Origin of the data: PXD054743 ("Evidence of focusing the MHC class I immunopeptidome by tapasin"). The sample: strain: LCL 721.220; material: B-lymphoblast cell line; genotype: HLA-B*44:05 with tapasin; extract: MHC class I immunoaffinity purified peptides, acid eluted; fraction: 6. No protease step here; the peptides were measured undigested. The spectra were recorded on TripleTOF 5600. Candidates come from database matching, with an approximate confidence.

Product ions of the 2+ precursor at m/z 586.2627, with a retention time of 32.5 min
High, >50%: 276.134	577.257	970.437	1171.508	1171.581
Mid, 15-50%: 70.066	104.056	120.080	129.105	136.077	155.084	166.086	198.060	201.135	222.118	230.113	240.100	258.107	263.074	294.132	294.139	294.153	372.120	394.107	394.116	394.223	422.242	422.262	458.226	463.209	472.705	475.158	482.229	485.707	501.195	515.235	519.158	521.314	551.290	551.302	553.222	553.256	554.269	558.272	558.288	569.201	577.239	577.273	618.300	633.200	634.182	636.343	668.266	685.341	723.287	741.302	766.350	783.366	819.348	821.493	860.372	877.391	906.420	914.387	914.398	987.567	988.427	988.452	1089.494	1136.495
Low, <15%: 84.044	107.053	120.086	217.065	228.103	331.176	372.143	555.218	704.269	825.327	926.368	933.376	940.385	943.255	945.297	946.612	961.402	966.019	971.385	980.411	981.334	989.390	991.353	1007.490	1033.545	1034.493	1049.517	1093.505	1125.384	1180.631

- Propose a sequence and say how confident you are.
  QEMM(+15.99)DVKQF - high, 99%

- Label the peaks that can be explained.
  immonium E-H2O at 84.044, immonium F at 120.080, y1 at 166.086, a2 at 230.113, b2-H2O at 240.100, b2 at 258.107, y2-H2O at 276.134, y2 at 294.139, b3-NH3 at 372.120, int. MM(+15.99)D at 394.107, y3 at 422.242, b4-NH3 at 519.158, y4 at 521.314, precursor-H2O++ at 577.257, b5-H2O at 633.200, b5-NH3 at 634.182, y5 at 636.343, y6-NH3 at 766.350, y6 at 783.366, b7-H2O at 860.372, y7 at 914.398, b8-H2O at 988.427, b8-NH3 at 989.390, precursor at 1171.508

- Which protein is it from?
  Acyl-protein thioesterase 1 (LYPLA1, O75608), residues 213 to 221.